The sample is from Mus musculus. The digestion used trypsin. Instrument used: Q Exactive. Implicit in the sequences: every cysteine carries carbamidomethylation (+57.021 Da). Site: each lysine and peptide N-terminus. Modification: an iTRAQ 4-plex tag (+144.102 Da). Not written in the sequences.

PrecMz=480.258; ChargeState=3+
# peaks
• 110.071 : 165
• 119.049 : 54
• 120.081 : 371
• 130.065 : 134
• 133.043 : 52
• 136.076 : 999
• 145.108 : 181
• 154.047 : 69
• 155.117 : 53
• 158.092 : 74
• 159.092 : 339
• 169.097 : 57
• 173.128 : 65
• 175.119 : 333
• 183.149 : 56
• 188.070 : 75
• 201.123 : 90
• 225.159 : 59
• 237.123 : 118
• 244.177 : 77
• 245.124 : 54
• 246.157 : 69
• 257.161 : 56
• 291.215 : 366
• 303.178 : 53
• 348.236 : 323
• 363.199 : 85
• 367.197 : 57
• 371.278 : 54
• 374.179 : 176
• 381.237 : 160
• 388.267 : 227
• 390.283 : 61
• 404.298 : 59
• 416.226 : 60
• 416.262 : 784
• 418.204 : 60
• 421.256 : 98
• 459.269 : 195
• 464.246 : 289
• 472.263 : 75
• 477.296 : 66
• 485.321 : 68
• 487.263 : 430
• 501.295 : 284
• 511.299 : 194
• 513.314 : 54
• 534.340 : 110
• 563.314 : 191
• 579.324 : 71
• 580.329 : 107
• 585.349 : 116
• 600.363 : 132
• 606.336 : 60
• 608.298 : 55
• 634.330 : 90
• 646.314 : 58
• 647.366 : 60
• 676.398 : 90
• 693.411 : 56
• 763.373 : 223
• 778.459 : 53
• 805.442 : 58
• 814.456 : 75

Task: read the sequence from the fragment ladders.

Precursor: m/z 480.258; charge: 3+; neutral mass: 1437.752 Da.

The y series is read from the C-terminus and starts from water plus a proton (19.018):
y1 175.119: +156.101 = R
y3 363.199: +188.080 = perhaps G + M, or S + T (order unknown)
y4 464.246: +101.047 = T
y5 563.314: +99.068 = V
y6 676.398: +113.084 = L/I
y7 805.442: +129.044 = E
From the final y ion to the whole peptide (MH+): 633.32 = an unassigned stretch

For the b series, read from the N-terminus and start from a proton (1.007):
b2 374.179: +373.172 = perhaps D + N, after taking off the terminal +144.10 (order unknown)
b3 487.263: +113.084 = L/I
b4 634.330: +147.067 = F
b5 763.373: +129.043 = E

Combined: [373.172 Da]LFELVT[188.080 Da]R. These steps give only the mass of each gap. Leu and Ile weigh the same, so both are written L.

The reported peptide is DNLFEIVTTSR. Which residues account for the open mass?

373.172 Da is (itraq4)-DN, whose residues add up to 373.172.
188.080 Da is TS, whose residues add up to 188.080.
Calculated mass 1437.759 Da; observed 1437.752 Da.

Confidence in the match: 99%
Fragment matches: b3 487.263, immonium F 120.081, y1 175.119, y4 464.246, b5 763.373, a3 459.269, y5 563.314, cleaved tag 145.108, b2 374.179, b4 634.330, y6 676.398, y3 363.199, y1-NH3 158.092, a4 606.336, y7 805.442, y2-NH3 245.124